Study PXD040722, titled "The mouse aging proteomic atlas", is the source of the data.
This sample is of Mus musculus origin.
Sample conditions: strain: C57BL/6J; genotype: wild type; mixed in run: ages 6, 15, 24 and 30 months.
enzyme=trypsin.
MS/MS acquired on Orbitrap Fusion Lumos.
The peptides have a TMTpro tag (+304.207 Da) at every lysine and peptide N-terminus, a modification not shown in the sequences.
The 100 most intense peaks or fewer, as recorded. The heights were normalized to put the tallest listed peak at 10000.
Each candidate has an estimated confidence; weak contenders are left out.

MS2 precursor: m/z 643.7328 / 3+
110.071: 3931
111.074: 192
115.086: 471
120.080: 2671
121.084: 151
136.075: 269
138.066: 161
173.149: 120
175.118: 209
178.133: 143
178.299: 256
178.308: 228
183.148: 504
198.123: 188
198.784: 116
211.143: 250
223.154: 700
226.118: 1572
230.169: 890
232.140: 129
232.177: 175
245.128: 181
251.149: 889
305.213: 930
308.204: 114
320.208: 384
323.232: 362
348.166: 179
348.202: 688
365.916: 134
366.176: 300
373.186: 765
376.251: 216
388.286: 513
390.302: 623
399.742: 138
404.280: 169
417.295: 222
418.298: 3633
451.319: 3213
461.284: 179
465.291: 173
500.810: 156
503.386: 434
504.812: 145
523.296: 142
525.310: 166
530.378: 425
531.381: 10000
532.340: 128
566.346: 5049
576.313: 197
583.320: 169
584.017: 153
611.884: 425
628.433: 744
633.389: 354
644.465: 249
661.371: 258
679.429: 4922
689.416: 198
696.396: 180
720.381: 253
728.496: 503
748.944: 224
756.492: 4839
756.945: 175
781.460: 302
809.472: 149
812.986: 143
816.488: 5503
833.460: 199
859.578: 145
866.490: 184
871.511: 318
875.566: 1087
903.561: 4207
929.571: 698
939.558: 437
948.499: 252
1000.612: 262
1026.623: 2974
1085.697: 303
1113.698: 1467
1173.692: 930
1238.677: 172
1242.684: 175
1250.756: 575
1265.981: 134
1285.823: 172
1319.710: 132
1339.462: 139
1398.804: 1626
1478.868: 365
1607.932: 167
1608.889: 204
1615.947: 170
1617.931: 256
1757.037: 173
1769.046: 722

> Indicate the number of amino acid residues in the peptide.
Number of residues: 11.

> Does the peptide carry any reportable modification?
No modifications to list.

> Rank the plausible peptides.
LLPQFPLHLDK
Match probability: 99%
Not ruled out: n/a

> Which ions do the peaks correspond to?
110.071 imm. H | 111.074 imm. H+i | 120.080 imm. F | 121.084 imm. F+i | 183.148 int LP-CO | 198.123 int PQ-CO | 211.143 int LP | 223.154 int LH-CO | 226.118 int PQ | 245.128 int FP | 251.149 int LH | 305.213 tag ion | 348.202 int PLH | 366.176 int HLD | 373.186 int PQF | 390.302 a1 | 399.742 y4-H2O^2 | 418.298 b1 | 451.319 y1 | 461.284 int PLHL | 465.291 y5^2 | 503.386 a2 | 504.812 y6-H2O^2 | 531.381 b2 | 566.346 y2 | 576.313 int PLHLD | 583.320 int PQFPL | 628.433 b3 | 679.429 y3 | 720.381 int PQFPLH | 728.496 a4 | 756.492 b4 | 816.488 y4 | 875.566 a5 | 903.561 b5 | 929.571 y5 | 1000.612 b6 | 1026.623 y6 | 1085.697 a7 | 1113.698 b7 | 1173.692 y7 | 1250.756 b8 | 1398.804 y9 | 1478.868 b10